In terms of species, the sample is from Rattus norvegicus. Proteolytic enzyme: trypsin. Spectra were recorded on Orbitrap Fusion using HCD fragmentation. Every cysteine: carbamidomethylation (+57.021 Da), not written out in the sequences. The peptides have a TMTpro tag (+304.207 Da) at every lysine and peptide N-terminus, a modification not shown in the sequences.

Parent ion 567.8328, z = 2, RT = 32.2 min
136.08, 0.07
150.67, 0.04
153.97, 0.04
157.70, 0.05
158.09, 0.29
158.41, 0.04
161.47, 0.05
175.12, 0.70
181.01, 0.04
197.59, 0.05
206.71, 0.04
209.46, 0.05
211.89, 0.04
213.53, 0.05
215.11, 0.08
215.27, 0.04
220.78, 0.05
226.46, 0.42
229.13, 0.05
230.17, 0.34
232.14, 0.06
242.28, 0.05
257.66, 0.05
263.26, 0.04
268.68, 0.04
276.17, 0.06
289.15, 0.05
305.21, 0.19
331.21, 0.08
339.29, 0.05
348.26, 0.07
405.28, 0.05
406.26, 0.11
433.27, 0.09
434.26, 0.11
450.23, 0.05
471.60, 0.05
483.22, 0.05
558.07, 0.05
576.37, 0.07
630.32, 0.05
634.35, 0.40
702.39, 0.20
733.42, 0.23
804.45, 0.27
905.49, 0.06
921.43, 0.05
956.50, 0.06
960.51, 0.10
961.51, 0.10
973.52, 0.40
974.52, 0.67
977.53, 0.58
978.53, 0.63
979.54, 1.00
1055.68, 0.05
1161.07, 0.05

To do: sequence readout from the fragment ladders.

The neutral mass of the precursor (m/z 567.8328, 2+) is 1133.651 Da.

y series, read from the C-terminus, starting from water plus a proton (19.018):
y1 175.12: +156.10 = R
y2 232.14: +57.02 = G
y3 331.21: +99.07 = V
y? 702.39: +371.18 = residues left unassigned
The gap from the last y ion to the whole peptide (MH+) is 432.27, which corresponds to Q with the terminal +304.21

b ions, from the N-terminus, starting at a proton (1.007):
b1 433.27: +432.26 = Q with the terminal +304.21
b? 634.35: +201.08 = tentatively N + S, order unknown
b? 733.42: +99.07 = V
b? 804.45: +71.03 = A
MH+ less water exceeds the last b ion by 312.20, corresponding to possibly R + R

Result: Q<gap 201.08>VAVGR, incomplete where a mass is shown.

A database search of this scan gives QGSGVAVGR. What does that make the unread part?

Gap 201.08 -> GSG (201.075)
Peptide mass: 1133.648 Da (calculated).

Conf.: 98%
Ion assignments: 175.12 is y1 | 232.14 is y2 | 331.21 is y3 | 702.39 is y8 | 433.27 is b1 | 634.35 is b4 | 733.42 is b5 | 804.45 is b6 | 158.09 is y1-17 | 215.11 is y2-17 | 405.28 is a1 | 305.21 is tag ion